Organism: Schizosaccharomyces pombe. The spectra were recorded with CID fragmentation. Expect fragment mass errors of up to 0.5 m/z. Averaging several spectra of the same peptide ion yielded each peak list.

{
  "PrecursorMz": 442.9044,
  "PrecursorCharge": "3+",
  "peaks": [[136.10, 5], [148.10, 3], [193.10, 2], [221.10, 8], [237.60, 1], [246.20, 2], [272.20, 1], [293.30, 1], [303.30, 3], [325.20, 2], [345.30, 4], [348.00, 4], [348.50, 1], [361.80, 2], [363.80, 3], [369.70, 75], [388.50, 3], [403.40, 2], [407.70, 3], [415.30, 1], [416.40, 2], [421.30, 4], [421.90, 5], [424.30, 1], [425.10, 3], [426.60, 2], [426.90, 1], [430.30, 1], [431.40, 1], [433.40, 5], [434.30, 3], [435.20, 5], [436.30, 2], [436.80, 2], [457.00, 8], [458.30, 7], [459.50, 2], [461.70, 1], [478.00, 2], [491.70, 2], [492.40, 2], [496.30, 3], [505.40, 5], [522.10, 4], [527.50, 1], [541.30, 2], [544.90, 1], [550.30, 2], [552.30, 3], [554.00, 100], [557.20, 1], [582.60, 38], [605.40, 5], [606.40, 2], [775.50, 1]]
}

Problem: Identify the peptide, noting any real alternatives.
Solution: YGPPHGIM[+15.9949]LVAR, 99%

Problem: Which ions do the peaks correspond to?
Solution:
a(2): 193.10
b(2): 221.10
y(2): 246.20
y(5)++: 303.30
y(3): 345.30
b(7)++: 361.80
y(10)+++: 369.70
b(8)++: 435.20
y(8)++: 457.00
y(4): 458.30
y(9)++: 505.40
b(5): 552.30
y(10)++: 554.00
y(11)++: 582.60
y(5): 605.40
y(5) iso1: 606.40

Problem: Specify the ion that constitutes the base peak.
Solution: The ion y(10)++ accounts for m/z 554.00: the last 10 residues (PPHGIMLVAR), charge 2+.